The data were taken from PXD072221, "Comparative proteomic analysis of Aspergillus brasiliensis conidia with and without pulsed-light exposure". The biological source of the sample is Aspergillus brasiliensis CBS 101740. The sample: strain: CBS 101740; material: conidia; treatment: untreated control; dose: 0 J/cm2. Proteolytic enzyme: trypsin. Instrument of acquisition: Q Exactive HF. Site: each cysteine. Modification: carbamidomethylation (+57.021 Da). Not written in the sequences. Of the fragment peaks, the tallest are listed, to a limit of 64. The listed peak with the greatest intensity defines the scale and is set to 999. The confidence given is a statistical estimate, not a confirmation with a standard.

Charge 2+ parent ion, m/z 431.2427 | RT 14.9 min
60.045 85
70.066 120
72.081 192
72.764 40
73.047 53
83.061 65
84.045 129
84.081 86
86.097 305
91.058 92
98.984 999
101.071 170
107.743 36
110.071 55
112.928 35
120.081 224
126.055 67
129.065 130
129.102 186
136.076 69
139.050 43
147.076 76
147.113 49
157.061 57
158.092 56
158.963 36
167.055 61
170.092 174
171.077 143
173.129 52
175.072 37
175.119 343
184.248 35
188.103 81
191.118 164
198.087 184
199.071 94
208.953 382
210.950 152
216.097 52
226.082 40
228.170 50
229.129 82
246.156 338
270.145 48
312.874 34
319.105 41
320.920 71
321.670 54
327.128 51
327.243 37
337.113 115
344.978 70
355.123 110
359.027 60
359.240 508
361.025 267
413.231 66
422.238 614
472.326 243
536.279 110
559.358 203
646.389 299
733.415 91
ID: QSSSLIAR - 0.99
Formula: C35H64N12O13
Theoretical neutral mass: 860.4716 Da
Precursor mass error: -0.8 ppm
Matched intensity: 45%
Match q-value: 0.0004
From protein: Fatty acid synthase subunit alpha (ASPBRDRAFT_205359, A0A1L9UUG5)
Order not shown by the fragments: none
Labelled peaks:
mz,ion
175.119,y1
246.156,y2
359.240,y3
472.326,y4
559.358,y5
646.389,y6
733.415,y7
216.097,b2
158.092,y1-NH3
229.129,y2-NH3
198.087,b2-H2O
199.071,b2-NH3
101.071,a1
188.103,a2
422.238,parent-H2O++
147.076,internal-SS-CO
157.061,internal-SS-H2O
175.072,internal-SS
60.045,imm S
84.045,imm Q-NH3
86.097,imm L/I